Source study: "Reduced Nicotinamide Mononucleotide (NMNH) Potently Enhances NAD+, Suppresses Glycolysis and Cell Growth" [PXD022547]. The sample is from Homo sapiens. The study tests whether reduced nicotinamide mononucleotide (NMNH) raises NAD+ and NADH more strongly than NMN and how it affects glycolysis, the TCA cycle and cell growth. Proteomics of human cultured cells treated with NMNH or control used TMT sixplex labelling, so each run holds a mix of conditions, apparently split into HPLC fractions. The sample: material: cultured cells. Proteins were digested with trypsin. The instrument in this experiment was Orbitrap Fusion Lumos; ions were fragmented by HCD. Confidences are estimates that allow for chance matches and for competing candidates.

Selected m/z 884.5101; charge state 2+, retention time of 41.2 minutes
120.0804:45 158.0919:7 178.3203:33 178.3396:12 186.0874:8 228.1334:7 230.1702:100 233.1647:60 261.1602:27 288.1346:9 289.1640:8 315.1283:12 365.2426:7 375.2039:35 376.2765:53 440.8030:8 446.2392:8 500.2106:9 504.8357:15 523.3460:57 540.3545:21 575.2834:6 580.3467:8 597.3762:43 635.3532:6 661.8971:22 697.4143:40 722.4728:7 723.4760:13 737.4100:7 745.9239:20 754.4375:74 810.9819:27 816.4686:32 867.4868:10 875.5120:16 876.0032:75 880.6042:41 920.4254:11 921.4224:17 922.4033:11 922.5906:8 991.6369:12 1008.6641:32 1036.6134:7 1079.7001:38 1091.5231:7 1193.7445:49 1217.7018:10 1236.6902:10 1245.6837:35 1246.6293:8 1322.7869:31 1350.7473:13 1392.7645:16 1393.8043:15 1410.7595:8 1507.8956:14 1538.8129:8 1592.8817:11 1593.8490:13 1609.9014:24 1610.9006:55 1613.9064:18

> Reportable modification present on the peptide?
Yes. What should be reported: a TMT 6/10/11-plex tag on K9 and a TMT 6/10/11-plex tag on K11.

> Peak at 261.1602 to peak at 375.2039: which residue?
gap=114.0437; residue=asparagine (N); residue mass=114.0429

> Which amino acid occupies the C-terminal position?
Lysine (K)

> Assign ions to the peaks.
120.08 is immonium F | 158.09 is int(NA-CO) | 186.09 is int(NA) | 228.13 is int(LN) | 230.17 is tag ion | 233.16 is a2 | 261.16 is b2 | 315.13 is int(NAE) | 375.20 is b3 | 376.28 is y1 | 446.24 is b4 | 523.35 is y2 | 540.35 is y5++ | 575.28 is b5 | 597.38 is y6++ | 661.90 is y7++ | 697.41 is y8++ | 745.92 is y9-NH3++ | 754.44 is y9++ | 810.98 is y10++ | 875.51 is prec-H2O++ | 876.00 is prec-NH3++ | 880.60 is y3 | 991.64 is y4-NH3 | 1008.66 is y4 | 1079.70 is y5 | 1193.74 is y6 | 1245.68 is b9 | 1322.79 is y7

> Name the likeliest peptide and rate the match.
#1 FLNAENAQK[TMT6plex]FK[TMT6plex], confident

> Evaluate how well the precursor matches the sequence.
Calculation gives m/z 884.5115, hence an error of -1.6 ppm.